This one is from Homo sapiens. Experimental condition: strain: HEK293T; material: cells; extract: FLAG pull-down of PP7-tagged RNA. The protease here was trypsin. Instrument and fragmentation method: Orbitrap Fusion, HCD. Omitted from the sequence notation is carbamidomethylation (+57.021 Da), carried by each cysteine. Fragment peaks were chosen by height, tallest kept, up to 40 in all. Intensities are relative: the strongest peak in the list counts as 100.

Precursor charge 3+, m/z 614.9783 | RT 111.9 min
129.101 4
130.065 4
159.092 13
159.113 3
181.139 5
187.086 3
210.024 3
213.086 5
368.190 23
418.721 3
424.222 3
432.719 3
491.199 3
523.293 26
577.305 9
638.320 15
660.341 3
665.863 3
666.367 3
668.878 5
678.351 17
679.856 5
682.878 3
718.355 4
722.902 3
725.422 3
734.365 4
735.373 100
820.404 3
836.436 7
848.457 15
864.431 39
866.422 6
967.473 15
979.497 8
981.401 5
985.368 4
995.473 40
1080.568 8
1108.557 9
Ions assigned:
735.37,y6
995.47,b8
864.43,b7
523.29,y4
368.19,y6^2+
678.35,b6
848.46,y7
638.32,y5
967.47,a8
159.09,immonium W
1108.56,b9
577.31,b5
979.50,y8
1080.57,a9
836.44,a7
213.09,int. PD
181.14,y1
432.72,b7^2+
660.34,b6-H2O
424.22,y3
Candidate peptides:
1. LR[+6.0201]GEDTWMLPDVNER[+6.0201], firm
Elemental formula: C66[13C]12H123N23O26S
Calculated monoisotopic mass: 1841.9133 Da
Precursor error: -0.1 ppm
Matched intensity: 84%
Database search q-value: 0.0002
Precursor neutral mass: 1841.913 Da